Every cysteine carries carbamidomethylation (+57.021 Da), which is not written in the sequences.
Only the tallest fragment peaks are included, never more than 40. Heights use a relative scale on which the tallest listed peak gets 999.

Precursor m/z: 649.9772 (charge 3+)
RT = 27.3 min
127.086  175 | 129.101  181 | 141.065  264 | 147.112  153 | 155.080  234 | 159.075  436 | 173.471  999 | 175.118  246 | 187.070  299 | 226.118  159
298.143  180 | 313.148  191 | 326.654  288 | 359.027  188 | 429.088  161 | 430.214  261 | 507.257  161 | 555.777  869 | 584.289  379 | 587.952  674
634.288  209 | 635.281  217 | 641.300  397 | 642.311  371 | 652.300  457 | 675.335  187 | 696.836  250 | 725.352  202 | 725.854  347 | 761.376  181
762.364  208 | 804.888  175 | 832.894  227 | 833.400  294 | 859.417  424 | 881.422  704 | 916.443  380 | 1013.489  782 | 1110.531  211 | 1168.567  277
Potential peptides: {"GEPGSAGPQGPPGPSGEEGKR": "99%"}
Monoisotopic mass: 1946.9082 Da; Mass error: +0.8 ppm; Order taken from the database: G1-E2, G4-A6, P8-Q9, G16-K20
Fragment matches: PG-CO internal (127.086); PG internal (155.080); a(2) (159.075); y(1) (175.118); b(2) (187.070); PQ internal (226.118); PGSA internal (313.148); y(8)^2+ (430.214); y(10)^2+ (507.257); y(11)^2+ (555.777); y(12)^2+ (584.289); y(19)^3+ (587.952); b(8)-H2O (635.281); y(6) (675.335); y(14)^2+ (696.836); y(15)^2+ (725.352); y(15)^2+ iso1 (725.854); y(7) (762.364); y(18)^2+ (832.894); y(18)^2+ iso1 (833.400); y(8) (859.417); y(19)^2+ (881.422); y(9) (916.443); y(10) (1013.489); y(11) (1110.531)

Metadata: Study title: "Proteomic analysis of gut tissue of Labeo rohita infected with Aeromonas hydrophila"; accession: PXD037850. The sample is from Labeo rohita. Experimental condition: material: intestine tissue; treatment: vehicle (PBS injection); time: 48 hours post infection. The digestion used trypsin. Mass spectrometer Orbitrap Fusion, fragmentation HCD.